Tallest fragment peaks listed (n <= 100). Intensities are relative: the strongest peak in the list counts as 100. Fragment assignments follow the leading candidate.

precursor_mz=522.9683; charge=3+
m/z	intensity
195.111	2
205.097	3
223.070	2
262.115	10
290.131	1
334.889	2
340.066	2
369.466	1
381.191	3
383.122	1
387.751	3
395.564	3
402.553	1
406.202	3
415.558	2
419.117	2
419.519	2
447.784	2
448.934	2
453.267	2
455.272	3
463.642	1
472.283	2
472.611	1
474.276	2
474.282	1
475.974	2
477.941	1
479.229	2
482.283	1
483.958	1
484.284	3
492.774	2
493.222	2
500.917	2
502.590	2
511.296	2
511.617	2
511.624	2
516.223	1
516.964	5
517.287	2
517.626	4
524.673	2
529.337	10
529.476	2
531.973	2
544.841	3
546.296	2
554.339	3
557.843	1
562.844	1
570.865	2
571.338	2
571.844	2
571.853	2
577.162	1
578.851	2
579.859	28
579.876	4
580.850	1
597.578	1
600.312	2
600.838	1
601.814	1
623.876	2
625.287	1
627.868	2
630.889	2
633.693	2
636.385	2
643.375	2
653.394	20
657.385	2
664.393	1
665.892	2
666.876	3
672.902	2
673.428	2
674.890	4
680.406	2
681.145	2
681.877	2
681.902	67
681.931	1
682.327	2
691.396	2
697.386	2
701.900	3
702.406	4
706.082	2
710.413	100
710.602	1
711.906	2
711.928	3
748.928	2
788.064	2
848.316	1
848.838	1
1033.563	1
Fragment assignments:
y10^2: 529.337
y11^2: 579.859
y12^2: 653.394
y13^2: 681.902
y14^2: 710.413
b2: 205.097
b3: 262.115
y11-NH3^2: 571.338
y13-H2O^2: 672.902
y14-NH3^2: 701.900
p-H2O^3: 516.964
p-NH3^3: 517.287
p-NH3^3 13C: 517.626
y11-NH3^2 13C: 571.844
y14-NH3^2 13C: 702.406
ID: FGGFTGARKSARKLA, fairly high
Mods: none; Chemical formula: C70H115N23O18; Error: +2.6 ppm; Share of listed intensity explained: 62%; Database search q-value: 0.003; Protein match: Prepronociceptin (Pnoc, Q64387); Neutral mass: 1565.883 Da

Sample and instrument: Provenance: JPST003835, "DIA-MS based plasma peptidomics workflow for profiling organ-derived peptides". organism=Mus musculus. Conditions of this sample: material: cerebellum; extract: endogenous peptide extract. Data were acquired on peptides that had not been treated with a protease. Data acquired on timsTOF HT.